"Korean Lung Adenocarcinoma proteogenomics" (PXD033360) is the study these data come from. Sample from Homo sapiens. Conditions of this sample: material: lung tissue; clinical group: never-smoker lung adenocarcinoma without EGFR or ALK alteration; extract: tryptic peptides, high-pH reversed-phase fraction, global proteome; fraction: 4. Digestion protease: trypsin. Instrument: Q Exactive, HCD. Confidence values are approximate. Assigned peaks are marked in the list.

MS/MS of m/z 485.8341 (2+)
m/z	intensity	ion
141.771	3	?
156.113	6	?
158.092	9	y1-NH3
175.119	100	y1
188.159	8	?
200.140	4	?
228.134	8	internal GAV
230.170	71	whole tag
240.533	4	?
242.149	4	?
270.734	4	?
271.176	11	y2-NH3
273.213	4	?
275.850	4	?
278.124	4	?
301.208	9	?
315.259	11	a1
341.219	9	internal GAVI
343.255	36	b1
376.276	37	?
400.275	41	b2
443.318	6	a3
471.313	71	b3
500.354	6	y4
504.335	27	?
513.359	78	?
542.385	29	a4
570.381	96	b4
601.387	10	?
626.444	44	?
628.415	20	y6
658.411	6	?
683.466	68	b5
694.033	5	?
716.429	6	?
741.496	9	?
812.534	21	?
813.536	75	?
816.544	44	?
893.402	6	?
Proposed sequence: [TMT6plex]-LGAVILR, very likely
Mods: a TMT 6/10/11-plex tag on the N-terminus; Molecular formula: C42[13C]4H84N11[15N]O10; Calculated monoisotopic mass: 969.6538 Da; Precursor mass error: -0.1 ppm; Share of listed intensity explained: 58%; Source protein: Polycystin-1 (PKD1, P98161); Organism: Homo sapiens; Residues the ladder does not order: none